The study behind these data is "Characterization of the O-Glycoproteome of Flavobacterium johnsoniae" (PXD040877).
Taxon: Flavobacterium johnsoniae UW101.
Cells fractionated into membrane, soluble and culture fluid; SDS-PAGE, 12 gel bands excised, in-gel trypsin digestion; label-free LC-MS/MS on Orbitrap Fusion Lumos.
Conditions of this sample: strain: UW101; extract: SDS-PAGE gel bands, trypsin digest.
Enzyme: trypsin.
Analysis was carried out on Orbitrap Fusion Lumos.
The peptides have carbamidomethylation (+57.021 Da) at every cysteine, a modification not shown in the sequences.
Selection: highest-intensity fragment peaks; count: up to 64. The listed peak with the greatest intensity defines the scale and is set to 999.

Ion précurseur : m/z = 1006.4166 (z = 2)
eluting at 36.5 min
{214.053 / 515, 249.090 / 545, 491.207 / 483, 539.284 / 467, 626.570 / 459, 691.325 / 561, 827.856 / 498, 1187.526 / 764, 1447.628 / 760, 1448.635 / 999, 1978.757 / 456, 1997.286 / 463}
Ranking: {"TM[+15.9949]DSNPYADFYSINDDK": "good"}
Modifications: oxidation on M2
Calculated monoisotopic mass: 2010.8153 Da
Error: +1.7 ppm
Bond coverage: 5 of 16
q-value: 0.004
Species: Flavobacterium johnsoniae
Neutral mass: 2010.819 Da
Annotated peaks:
491.207 y4
691.325 y6
1187.526 y10
1447.628 y12
249.090 b2
1448.635 y12 isotope